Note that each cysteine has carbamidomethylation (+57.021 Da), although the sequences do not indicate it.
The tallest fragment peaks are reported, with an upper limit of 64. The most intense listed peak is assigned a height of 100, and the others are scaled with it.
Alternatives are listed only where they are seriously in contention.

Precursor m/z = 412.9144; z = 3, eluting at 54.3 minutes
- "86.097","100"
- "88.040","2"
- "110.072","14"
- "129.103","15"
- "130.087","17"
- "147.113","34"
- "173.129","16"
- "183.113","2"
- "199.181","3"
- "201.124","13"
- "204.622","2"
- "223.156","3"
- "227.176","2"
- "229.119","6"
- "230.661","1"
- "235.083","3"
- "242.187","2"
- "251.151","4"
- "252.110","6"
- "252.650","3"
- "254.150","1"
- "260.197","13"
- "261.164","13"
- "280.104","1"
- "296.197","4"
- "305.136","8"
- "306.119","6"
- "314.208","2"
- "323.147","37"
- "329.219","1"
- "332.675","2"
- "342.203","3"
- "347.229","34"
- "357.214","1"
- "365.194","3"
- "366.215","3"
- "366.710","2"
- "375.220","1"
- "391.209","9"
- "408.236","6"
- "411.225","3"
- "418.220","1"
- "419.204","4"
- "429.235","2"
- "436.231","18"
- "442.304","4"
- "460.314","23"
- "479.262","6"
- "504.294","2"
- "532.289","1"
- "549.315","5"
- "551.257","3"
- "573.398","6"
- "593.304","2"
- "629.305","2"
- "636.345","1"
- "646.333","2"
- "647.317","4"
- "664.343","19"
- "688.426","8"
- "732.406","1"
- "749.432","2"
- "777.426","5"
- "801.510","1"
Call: ANHILDLLSLK - 0.99
Mods: none | Elemental formula: C56H97N15O16 | Intensity explained: 90% | Backbone bonds with an ion: 8 of 10 | Protein match: Mannitol dehydrogenase (FUG_LOCUS170439, Q86ZP3) | Stretches of unproven order: A1-H3
Annotation: 147.113 -> y1; 260.197 -> y2; 347.229 -> y3; 460.314 -> y4; 230.661 -> y4++; 573.398 -> y5; 688.426 -> y6; 801.510 -> y7; 323.147 -> b3; 436.231 -> b4; 549.315 -> b5; 664.343 -> b6; 332.675 -> b6++; 777.426 -> b7; 129.103 -> y1-H2O; 130.087 -> y1-NH3; 242.187 -> y2-H2O; 329.219 -> y3-H2O; 442.304 -> y4-H2O; 305.136 -> b3-H2O; 306.119 -> b3-NH3; 418.220 -> b4-H2O; 419.204 -> b4-NH3; 532.289 -> b5-NH3; 646.333 -> b6-H2O; 647.317 -> b6-NH3; 408.236 -> a4; 636.345 -> a6; 749.432 -> a7; 173.129 -> internal LS-CO; 183.113 -> internal LS-H2O; 199.181 -> internal IL-CO; 201.124 -> internal LS; 223.156 -> internal HI-CO; 227.176 -> internal IL; 229.119 -> internal LD; 251.151 -> internal HI; 252.110 -> internal NH; 296.197 -> internal LLS-H2O; 314.208 -> internal LLS; 342.203 -> internal ILD; 365.194 -> internal NHI; 429.235 -> internal DLLS; 479.262 -> internal HILD; 86.097 -> immonium L/I; 88.040 -> immonium D; 110.072 -> immonium H

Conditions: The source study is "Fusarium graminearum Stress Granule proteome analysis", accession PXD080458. Sample source (organism): Fusarium graminearum. Sample details: extract: stress granule-enriched fraction. The proteins had been digested by trypsin. These spectra were measured on Q Exactive.